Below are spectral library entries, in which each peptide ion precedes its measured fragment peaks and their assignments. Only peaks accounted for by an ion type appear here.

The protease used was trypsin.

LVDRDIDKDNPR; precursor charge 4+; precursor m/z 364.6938
• 1342.668	89 (y11)
• 629.335	61 (y5)
• 622.303	24 (y10²⁺)
• 613.790	13 (y10-NH3²⁺)
• 501.241	174 (y4)
• 486.231	72 (internal VDRD)
• 386.214	147 (y3)
• 372.685	33 (y6²⁺)
• 315.173	43 (y5²⁺)
• 272.171	98 (y2)
• 255.145	26 (y2-NH3)
• 185.165	85 (a2)
• 175.119	98 (y1)
• 112.087	14 (R-NH3 immonium)
• 101.107	26 (K immonium)
• 88.039	80 (D immonium)
• 86.096	999 (L/I immonium)
• 84.081	389 (K-NH3 immonium)
Probability: 99%

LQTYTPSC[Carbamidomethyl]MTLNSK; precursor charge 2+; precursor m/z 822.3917
• 1402.636	296 (y12)
• 1301.588	84 (y11)
• 1138.523	330 (y10)
• 1037.476	999 (y9)
• 562.321	107 (y5)
• 461.273	73 (y4)
• 348.191	74 (y3)
• 343.198	258 (b3)
• 325.187	273 (b3-H2O)
• 242.150	791 (b2)
• 225.124	219 (b2-NH3)
• 147.113	54 (y1)
• 136.076	71 (Y immonium)
• 130.087	48 (y1-NH3)
• 129.102	40 (y1-H2O)
Probability: 99%